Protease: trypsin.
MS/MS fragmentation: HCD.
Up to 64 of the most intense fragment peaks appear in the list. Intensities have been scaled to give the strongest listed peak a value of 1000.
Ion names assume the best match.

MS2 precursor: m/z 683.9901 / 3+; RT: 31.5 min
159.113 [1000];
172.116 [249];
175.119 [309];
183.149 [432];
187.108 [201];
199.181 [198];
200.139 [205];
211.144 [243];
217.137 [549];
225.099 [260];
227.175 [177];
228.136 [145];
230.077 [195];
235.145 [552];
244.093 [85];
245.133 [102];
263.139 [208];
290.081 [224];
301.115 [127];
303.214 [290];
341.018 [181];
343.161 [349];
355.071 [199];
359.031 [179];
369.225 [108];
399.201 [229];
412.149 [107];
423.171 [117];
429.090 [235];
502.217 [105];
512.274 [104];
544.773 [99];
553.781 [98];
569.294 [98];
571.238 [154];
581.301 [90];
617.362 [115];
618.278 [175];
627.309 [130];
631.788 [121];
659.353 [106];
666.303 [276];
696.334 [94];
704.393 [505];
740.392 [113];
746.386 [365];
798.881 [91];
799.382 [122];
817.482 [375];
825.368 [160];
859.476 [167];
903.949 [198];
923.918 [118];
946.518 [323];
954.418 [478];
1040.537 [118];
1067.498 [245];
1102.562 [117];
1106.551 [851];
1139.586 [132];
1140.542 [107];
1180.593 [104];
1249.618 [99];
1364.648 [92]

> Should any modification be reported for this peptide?
No.

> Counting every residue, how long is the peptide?
Residues: 18.

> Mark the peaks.
399.20: y3 +HDK
512.27: y4 +L
659.35: y5 +F
746.39: y6 +S
859.48: y7 +L
1102.56: y9 +NE
1249.62: y10 +F
1364.65: y11 +D
187.11: b2 +SV
923.92: y16-NH3++
159.11: a2

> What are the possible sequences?
- SVQGDQADFNELSFLHDK	99%
Likely also present: YVC(+57.02)EISSLIER (2+, m/z 684.85): y1 175.12, b2 263.14, b3 423.17, y5 617.36, y6 704.39, y7 817.48, y8 946.52, y9 1106.55